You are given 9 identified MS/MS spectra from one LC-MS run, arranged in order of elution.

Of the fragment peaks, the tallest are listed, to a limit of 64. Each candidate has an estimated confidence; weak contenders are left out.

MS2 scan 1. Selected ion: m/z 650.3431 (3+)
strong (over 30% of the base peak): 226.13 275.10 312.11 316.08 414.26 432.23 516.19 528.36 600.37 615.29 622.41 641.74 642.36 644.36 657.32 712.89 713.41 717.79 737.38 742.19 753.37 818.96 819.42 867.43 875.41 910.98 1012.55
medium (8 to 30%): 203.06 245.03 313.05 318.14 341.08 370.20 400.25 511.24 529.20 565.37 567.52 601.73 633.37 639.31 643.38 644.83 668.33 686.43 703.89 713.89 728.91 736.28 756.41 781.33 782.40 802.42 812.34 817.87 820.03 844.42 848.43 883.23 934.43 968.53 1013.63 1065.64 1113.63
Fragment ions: 400.25 y3 +RPK; 528.36 y4 +Q; 844.42 y7 +STK; 1012.55 y9 +PA; 1113.63 y10 +T; 615.29 y11^2+ +D; 712.89 y13^2+ +PV; 818.96 y15^2+ +PD; 883.23 y16^2+ +Q; 622.41 b6; 226.13 y2-H2O; 511.24 y4-NH3; 644.36 precursor-H2O^3+; 529.20 y4 M+1; 1013.63 y9 M+1
Proposed peptide: SPQPDPVDTPASTKQRPK
Chance of being right: 99%
Modifications: none
Chemical formula: C83H137N25O29
Mass error: +3.1 ppm
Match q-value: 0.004

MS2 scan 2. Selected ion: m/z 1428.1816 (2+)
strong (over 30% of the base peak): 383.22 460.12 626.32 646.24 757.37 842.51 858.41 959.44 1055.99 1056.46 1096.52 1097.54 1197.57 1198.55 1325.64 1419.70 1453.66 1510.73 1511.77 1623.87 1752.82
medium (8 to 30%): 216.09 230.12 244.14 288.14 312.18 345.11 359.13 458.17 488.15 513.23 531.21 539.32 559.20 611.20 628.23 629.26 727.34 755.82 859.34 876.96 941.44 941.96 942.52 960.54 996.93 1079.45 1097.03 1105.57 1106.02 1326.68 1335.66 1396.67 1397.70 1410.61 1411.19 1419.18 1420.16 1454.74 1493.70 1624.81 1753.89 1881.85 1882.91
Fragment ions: 312.18 y2 +HR; 383.22 y3 +A; 539.32 y5 +GV; 626.32 y6 +S; 757.37 y7 +M; 858.41 y8 +T; 959.44 y9 +T; 1096.52 y10 +H; 1197.57 y11 +T; 1325.64 y12 +K; 1396.67 y13 +A; 1453.66 y14 +G; 1510.73 y15 +G; 755.82 y15^2+; 1623.87 y16 +L; 1752.82 y17 +E; 876.96 y17^2+; 1881.85 y18 +E; 941.96 y18^2+; 1055.99 y20^2+ +TQ; 1106.02 y21^2+ +V; 288.14 b3 +SVT; 531.21 b5 +NE; 646.24 b6 +D; 1079.45 y10-NH3; 1493.70 y15-NH3; 513.23 b5-H2O; 628.23 b6-H2O; 727.34 b7-H2O; 1419.18 precursor-H2O^2+; 859.34 y8 M+1; 960.54 y9 M+1; 1198.55 y11 M+1; 1326.68 y12 M+1; 1454.74 y14 M+1; 1511.77 y15 M+1; 1624.81 y16 M+1; 1753.89 y17 M+1; 1882.91 y18 M+1
Proposed peptide: SVTNEDVTQEELGGAKTHTTMSGVAHR
Chance of being right: 99%
Modifications: none
Chemical formula: C116H191N37O45S
Mass error: -1.0 ppm
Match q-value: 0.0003

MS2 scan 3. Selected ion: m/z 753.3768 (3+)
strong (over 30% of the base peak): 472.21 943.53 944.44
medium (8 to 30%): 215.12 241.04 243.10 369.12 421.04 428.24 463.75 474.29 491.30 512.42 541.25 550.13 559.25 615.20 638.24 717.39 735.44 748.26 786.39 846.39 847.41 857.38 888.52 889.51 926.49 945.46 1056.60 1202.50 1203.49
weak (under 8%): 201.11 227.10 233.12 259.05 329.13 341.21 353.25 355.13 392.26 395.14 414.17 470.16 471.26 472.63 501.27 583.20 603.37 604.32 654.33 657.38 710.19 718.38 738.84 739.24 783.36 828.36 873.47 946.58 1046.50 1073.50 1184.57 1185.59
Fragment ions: 474.29 y4; 603.37 y5 +E; 717.39 y6 +N; 846.39 y7 +E; 943.53 y8 +P; 1056.60 y9 +I; 329.13 b3 +TKV; 501.27 b5 +GD; 786.39 b8 +GDL; 873.47 b9 +S; 1073.50 b11 +AE; 1202.50 b12 +E; 369.12 b4-NH3; 541.25 b6-NH3; 463.75 b10-H2O^2+; 1184.57 b12-H2O; 926.49 y8-NH3 or b10-H2O; 718.38 y6 M+1; 1203.49 b12 M+1
Proposed peptide: TKVGDGDLSAEEIPENEVSLR
Chance of being right: 99%
Modifications: none
Chemical formula: C94H156N26O38
Mass error: +0.5 ppm
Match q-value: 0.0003

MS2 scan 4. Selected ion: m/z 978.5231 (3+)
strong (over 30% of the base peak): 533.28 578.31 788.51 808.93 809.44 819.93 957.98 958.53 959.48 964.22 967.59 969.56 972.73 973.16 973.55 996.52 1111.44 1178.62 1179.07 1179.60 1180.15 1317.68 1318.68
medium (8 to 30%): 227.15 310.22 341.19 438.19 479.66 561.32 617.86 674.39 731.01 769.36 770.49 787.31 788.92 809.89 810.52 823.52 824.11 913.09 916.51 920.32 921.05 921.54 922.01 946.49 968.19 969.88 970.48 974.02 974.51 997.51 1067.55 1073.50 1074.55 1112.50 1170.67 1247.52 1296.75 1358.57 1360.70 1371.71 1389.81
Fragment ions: 788.51 y7; 996.52 y9 +AH; 1111.44 y10 +D; 808.93 y14^2+; 1178.62 y21^2+; 1247.52 y22^2+ +H; 578.31 b5; 958.53 b9; 479.66 b9^2+; 1317.68 b12 +LMD; 969.56 b17^2+; 1073.50 b19^2+ +AH; 770.49 y7-H2O; 310.22 b3-NH3; 561.32 b5-NH3; 1371.71 b25-NH3^2+ or b25-H2O^2+; 972.73 precursor-H2O^3+; 997.51 y9 M+1; 1112.50 y10 M+1; 1318.68 b12 M+1
Proposed peptide: AVRNHPGLLLMDTTFRDAHQSLLATR
Chance of being right: 90%
Modifications: none
Chemical formula: C127H209N41O37S
Mass error: +0.7 ppm
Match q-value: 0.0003

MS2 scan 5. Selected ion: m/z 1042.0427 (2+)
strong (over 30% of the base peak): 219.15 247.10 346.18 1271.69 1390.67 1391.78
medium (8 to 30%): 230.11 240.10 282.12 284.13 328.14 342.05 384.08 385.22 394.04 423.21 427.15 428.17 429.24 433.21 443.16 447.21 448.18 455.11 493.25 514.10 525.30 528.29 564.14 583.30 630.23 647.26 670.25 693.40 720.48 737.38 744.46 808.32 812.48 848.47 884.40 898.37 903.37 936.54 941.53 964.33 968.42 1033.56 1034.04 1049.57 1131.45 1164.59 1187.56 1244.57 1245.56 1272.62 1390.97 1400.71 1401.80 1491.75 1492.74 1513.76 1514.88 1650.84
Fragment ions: 423.21 y3 +YIK; 737.38 y6 +NAE; 808.32 y7 +A; 936.54 y8 +K; 1049.57 y9 +L; 525.30 y9^2+; 1164.59 y10 +D; 647.26 y11^2+ +E; 1390.67 y12 +P; 1491.75 y13 +T; 247.10 b2 +FV; 346.18 b3 +V; 493.25 b4 +M[+15.9949]; 693.40 b6 +VT; 328.14 b3-H2O; 1513.76 b14-H2O; 219.15 a2; 1492.74 y13 M+1; 1514.88 b14-H2O M+1
Proposed peptide: FVVM[+15.9949]VTPEDLKANAEYIK
Chance of being right: 99%
Modifications: oxidation on M4
Chemical formula: C95H151N21O29S
Mass error: +0.1 ppm
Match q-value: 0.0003

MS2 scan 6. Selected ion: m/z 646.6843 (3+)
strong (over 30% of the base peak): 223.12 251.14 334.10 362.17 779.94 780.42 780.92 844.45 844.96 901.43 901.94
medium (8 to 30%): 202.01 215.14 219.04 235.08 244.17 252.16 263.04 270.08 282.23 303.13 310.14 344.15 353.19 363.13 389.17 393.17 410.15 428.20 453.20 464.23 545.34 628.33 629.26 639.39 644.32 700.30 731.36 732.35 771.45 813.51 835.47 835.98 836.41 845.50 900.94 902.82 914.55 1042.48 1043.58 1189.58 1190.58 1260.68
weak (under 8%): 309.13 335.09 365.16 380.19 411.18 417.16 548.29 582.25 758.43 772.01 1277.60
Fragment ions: 1277.60 y10; 639.39 y10^2+; 731.36 y12^2+ +AL; 779.94 y13^2+ +P; 844.45 y14^2+ +E; 901.43 y15^2+ +L; 251.14 b2 +HL; 380.19 b3 +E; 548.29 b5 +PA; 732.35 b7 +LA; 914.55 y7-NH3; 1260.68 y10-NH3; 835.47 y14-H2O^2+; 362.17 b3-H2O; 223.12 a2; 363.13 b3-H2O M+1
Proposed peptide: HLEPALAFQLELNRMR
Chance of being right: 98%
Modifications: none
Chemical formula: C86H140N26O23S
Mass error: +0.3 ppm
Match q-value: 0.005

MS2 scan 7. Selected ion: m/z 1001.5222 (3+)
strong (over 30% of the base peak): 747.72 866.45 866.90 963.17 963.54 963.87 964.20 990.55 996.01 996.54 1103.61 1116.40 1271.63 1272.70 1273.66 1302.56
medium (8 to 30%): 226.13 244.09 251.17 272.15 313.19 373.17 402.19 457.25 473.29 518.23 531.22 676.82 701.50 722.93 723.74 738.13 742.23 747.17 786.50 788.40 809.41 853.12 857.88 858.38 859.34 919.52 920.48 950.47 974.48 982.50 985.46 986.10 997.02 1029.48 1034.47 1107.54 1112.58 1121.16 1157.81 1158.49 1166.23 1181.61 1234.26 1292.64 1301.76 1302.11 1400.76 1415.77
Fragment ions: 402.19 y3 +LNR; 531.22 y4 +E; 919.52 y7 +FQL; 990.55 y8 +A; 1103.61 y9 +L; 1271.63 y11 +PA; 1400.76 y12 +E; 985.46 y16^2+; 963.54 y23^3+; 244.09 b2 +DK; 676.82 b10^2+; 866.90 b13^2+ +HLE; 950.47 b15^2+ +PA; 1116.40 b18^2+ +LAF; 272.15 y2-NH3; 226.13 b2-H2O; 373.17 b3-H2O; 857.88 b13-NH3^2+ or b13-H2O^2+; 1107.54 b18-NH3^2+ or b18-H2O^2+; 1292.64 b21-NH3^2+ or b21-H2O^2+; 1272.70 y11 M+1
Proposed peptide: DKFEEDRIYRHLEPALAFQLELNR
Chance of being right: 99%
Modifications: none
Chemical formula: C135H208N38O40
Mass error: +1.3 ppm
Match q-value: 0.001

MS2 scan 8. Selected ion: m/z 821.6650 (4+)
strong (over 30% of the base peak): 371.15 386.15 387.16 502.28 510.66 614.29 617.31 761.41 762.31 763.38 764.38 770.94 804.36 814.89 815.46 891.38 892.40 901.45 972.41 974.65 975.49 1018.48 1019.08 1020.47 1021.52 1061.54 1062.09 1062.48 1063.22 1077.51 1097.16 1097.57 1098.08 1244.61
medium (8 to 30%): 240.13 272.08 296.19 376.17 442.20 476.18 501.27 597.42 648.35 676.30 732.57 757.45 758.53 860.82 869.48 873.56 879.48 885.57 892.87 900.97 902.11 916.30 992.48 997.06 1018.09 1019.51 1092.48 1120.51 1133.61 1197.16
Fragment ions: 272.08 y2 +PR; 386.15 y3 +N; 501.27 y4 +D; 614.29 y5 +I; 761.41 y6 +F; 1018.48 y8 +EK; 1244.61 y10 +LI; 757.45 y12^2+ +RL; 814.89 y13^2+ +D; 901.45 y15^2+ +GD; 974.65 y16^2+ +F; 1018.09 y17^2+ +S; 1061.54 y18^2+ +S; 1097.57 y19^2+ +A; 1197.16 y21^2+ +EA; 476.18 b4; 676.30 b6 +LS; 891.38 b8 +SQ; 510.66 b9^2+ +E; 770.94 b15^2+; 1077.51 b20^2+; 1133.61 b21^2+ +I; 648.35 a6; 992.48 a9; 1020.47 b9 or b19^2+; 892.40 b8 M+1
Proposed peptide: DGFRLSSQEAASSFGDDRLLIEKFIDNPR
Chance of being right: 99%
Modifications: none
Chemical formula: C143H223N41O48
Mass error: +1.2 ppm
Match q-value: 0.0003

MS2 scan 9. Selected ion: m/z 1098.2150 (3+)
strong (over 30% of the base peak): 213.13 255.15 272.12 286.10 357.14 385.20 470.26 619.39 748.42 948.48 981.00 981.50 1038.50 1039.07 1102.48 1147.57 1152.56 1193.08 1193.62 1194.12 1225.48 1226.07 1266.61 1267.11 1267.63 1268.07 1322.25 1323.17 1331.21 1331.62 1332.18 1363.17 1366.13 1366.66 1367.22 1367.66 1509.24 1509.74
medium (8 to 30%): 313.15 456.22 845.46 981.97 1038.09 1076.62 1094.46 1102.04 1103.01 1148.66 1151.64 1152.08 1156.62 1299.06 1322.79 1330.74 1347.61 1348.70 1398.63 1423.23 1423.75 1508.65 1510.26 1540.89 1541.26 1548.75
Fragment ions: 272.12 y2 +PR; 619.39 y5 +LSF; 748.42 y6 +E; 948.48 y8 +AE; 1076.62 y9 +Q; 1147.57 y10 +A; 1347.61 y12 +AE; 981.00 y18^2+; 1038.50 y19^2+ +N; 1102.48 y20^2+ +Q; 1151.64 y21^2+ +V; 1225.48 y22^2+ +M[+15.9949]; 1299.06 y23^2+ +F; 1398.63 y25^2+ +AQ; 1540.89 y28^2+ +GDL; 213.13 b2 +IV; 385.20 b4 +GD; 1330.74 y12-NH3; 1148.66 y10 M+1; 1348.70 y12 M+1
Proposed peptide: IVGDLAQFM[+15.9949]VQNGLSRAEAEAQAEELSFPR
Chance of being right: 99%
Modifications: oxidation on M9
Chemical formula: C142H226N40O48S
Mass error: +1.1 ppm
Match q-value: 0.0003

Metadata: The material is from Homo sapiens. The sample: strain: HEK293A; material: cells; genotype: co-transfected NTD-RRP1B and CTD-PP1g split TurboID; treatment: biotin labeling; time: 4 h biotin labeling; extract: streptavidin affinity purification, on-bead digestion. Enzymatic digestion was performed using trypsin. The peptide ions were fragmented by HCD; the mass spectrometer was LTQ Orbitrap. Low-resolution MS/MS; allow 0.5 m/z on fragment masses.